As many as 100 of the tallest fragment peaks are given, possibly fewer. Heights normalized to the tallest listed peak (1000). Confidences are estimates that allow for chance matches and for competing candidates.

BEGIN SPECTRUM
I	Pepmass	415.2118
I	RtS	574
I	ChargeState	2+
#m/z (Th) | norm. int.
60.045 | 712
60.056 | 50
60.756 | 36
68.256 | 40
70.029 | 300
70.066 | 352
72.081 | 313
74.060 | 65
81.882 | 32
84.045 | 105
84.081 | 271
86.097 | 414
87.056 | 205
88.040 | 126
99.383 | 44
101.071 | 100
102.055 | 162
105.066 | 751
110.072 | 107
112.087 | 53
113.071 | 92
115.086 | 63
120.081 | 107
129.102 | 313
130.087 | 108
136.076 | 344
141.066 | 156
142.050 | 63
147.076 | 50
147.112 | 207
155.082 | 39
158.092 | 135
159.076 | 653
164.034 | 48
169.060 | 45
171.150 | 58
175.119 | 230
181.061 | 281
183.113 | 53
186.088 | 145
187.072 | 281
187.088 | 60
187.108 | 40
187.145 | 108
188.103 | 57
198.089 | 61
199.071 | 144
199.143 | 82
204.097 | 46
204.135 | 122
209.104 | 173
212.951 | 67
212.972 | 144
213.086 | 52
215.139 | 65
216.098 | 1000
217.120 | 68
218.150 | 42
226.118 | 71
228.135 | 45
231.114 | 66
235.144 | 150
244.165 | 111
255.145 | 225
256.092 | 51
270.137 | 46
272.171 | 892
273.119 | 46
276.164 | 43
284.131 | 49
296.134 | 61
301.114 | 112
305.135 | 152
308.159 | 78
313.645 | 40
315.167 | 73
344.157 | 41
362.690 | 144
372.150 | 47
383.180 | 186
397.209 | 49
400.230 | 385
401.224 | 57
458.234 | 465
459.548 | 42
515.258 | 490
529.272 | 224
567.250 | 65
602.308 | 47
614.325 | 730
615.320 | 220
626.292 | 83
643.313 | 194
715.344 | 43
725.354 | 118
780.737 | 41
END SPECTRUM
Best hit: SQVDQPR (0.98)
Modified residues: none; Chemical formula: C33H56N12O13; Error: +0.1 ppm; Intensity explained: 40%; Bond coverage: 5 of 6; Protein: Integrin beta-2 (ITGB2, P32592)
Peak annotations: 216.10 b2; 272.17 y2; 614.33 y5; 60.05 a1; 515.26 y4; 400.23 y3; 70.07 P immonium; 72.08 V immonium; 175.12 y1; 255.15 y2-NH3; 199.07 b2-NH3; 362.69 y6-H2O²⁺; 158.09 y1-NH3; 88.04 D immonium; 725.35 y6-NH3; 84.05 Q-NH3 immonium; 101.07 Q immonium; 315.17 b3; 198.09 b2-H2O; 188.10 a2; 112.09 R-NH3 immonium

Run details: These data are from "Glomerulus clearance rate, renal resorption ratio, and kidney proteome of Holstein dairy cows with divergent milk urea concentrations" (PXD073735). In terms of species, the sample is from Bos taurus. Conditions of this sample: strain: German Holstein; material: kidney cortex and medulla; medium: total mixed ration, 15% crude protein. Digestion was done with trypsin. The experiment used Q Exactive HF as its mass spectrometer.